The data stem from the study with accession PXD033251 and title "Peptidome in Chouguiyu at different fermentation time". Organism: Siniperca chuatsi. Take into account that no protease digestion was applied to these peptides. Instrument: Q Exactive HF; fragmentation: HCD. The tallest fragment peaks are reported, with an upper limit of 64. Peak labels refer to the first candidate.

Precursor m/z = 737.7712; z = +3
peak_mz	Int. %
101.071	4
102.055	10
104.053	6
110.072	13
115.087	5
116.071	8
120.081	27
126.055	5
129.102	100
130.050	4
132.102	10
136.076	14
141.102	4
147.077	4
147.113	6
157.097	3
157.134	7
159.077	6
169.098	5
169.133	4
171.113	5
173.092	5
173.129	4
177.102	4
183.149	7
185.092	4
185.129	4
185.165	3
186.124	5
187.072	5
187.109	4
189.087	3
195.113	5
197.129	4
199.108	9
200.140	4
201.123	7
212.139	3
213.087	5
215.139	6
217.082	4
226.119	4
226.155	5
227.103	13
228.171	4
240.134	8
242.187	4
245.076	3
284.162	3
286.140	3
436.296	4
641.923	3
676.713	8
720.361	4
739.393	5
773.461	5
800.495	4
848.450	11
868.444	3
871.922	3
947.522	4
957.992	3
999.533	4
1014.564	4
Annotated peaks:
147.113 → y1 +K
800.495 → y8
641.923 → y12²⁺
200.140 → b2 +KA
129.102 → y1-H2O
228.171 → y2-H2O
102.055 → Imm-E
Possible sequences:
* KADKEIEDLKIKVVDLAGVK (60%)
Observed mass: 2210.292 Da